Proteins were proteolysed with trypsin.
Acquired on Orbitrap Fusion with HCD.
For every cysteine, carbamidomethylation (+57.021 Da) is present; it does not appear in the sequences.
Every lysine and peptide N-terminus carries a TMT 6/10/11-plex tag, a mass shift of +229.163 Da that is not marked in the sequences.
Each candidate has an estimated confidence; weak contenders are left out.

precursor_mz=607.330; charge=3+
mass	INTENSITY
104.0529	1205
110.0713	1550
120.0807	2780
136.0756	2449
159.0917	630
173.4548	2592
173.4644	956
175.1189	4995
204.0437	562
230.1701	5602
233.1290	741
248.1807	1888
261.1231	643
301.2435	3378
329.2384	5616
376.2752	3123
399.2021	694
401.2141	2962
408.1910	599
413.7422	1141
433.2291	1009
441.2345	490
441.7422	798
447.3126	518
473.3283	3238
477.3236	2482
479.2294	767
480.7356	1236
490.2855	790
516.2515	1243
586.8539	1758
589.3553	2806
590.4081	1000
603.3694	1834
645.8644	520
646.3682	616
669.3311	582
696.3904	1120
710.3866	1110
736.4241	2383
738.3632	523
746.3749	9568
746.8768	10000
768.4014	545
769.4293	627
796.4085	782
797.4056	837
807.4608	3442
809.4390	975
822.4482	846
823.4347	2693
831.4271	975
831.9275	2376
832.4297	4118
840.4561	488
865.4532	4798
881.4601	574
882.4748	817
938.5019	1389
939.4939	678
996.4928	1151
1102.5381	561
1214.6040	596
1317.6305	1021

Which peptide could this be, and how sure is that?
VPYFAMPVREPER
Estimated probability: 99%

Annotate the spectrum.
104.0529: immonium M | 120.0807: immonium F | 136.0756: immonium Y | 175.1189: y1 | 230.1701: intact tag | 233.1290: internal PY-CO | 261.1231: internal PY | 301.2435: a1 | 329.2384: b1 | 401.2141: y3 | 408.1910: internal PYF | 433.2291: y7-NH3 2+ | 441.7422: y7 2+ | 479.2294: internal PYFA | 589.3553: b3 | 645.8644: b9 2+ | 646.3682: b9 2+ 13C | 669.3311: y5-NH3 | 710.3866: b10 2+ | 736.4241: b4 | 746.3749: y12 2+ | 746.8768: y12 2+ 13C | 768.4014: y6-NH3 | 807.4608: b5 | 823.4347: b12 2+ | 865.4532: y7-NH3 | 882.4748: y7 | 938.5019: b6 | 996.4928: y8-NH3 | 1214.6040: y10-NH3

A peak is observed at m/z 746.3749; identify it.
The ion y12 2+ gives the peak at m/z 746.3749; it corresponds to the last 12 residues (PYFAMPVREPER), charge 2+.

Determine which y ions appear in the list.
y1, y3, y7 and y12.

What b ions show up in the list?
b1, b3, b4, b5, b6, b9, b10 and b12.

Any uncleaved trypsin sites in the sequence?
Yes, 1: after R9.